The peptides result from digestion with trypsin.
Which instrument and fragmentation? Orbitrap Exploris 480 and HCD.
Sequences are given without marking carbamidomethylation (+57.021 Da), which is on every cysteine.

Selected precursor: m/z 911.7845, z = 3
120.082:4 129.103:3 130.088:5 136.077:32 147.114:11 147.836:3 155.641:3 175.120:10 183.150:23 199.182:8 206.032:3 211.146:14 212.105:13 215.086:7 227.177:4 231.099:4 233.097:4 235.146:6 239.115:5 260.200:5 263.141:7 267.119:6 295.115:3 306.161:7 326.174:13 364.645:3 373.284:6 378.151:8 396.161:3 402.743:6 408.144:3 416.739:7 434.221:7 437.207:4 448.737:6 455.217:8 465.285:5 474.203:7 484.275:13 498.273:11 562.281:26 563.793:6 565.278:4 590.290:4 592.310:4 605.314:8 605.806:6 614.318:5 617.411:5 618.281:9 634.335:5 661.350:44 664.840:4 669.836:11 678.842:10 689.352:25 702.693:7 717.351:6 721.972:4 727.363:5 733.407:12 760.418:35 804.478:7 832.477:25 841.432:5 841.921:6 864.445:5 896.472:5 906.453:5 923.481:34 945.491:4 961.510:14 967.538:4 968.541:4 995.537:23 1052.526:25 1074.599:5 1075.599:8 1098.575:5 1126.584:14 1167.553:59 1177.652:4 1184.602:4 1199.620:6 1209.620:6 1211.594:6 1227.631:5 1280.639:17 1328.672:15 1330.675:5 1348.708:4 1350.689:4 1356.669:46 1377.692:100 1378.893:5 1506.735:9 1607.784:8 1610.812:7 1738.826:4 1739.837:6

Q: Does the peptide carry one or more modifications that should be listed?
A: Nope.

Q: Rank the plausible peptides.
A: KRGYEVVYMTEPIDEYVVQQMR (confidence 0.99)

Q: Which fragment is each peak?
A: y1 (175.12), y2 (306.16), y3 (434.22), y4 (562.28), y5 (661.35), y6 (760.42), y7 (923.48), y8 (1052.53), y9 (1167.55), y10 (1280.64), y11 (1377.69), y11²⁺ (689.35), y12 (1506.74), y13 (1607.78), y14 (1738.83), b5 (634.34), b6 (733.41), b7 (832.48), b7²⁺ (416.74), b8 (995.54), b8²⁺ (498.27), b9 (1126.58), b9²⁺ (563.79), b10 (1227.63), b10²⁺ (614.32), b11 (1356.67), b11²⁺ (678.84), b12²⁺ (727.36), y7-NH3 (906.45), b10-H2O (1209.62), b10-H2O²⁺ (605.31), b10-NH3²⁺ (605.81), b11-H2O²⁺ (669.84), a7 (804.48), a8 (967.54), a11 (1328.67), int(PI-CO) (183.15), int(PI) (211.15), int(MT-H2O) (215.09), int(TE) (231.10), int(MT) (233.10), int(VY-CO) (235.15), int(VY) (263.14), int(YM-CO) (267.12), int(YM) (295.12), int(PID) (326.17), int(YMT-H2O) (378.15), int(YMT) (396.16), int(DEY) (408.14), int(EPID) (455.22), int(PIDEY) (618.28), int(PIDEYV) (717.35), immonium Y (136.08), a8 M+1 (968.54), y14 M+1 (1739.84)

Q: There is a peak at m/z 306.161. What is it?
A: The m/z 306.161 peak is y2, meaning the last 2 residues (MR), charge 1+.

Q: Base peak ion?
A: That's y11 at m/z 1377.692, in other words the last 11 residues (PIDEYVVQQMR), charge 1+.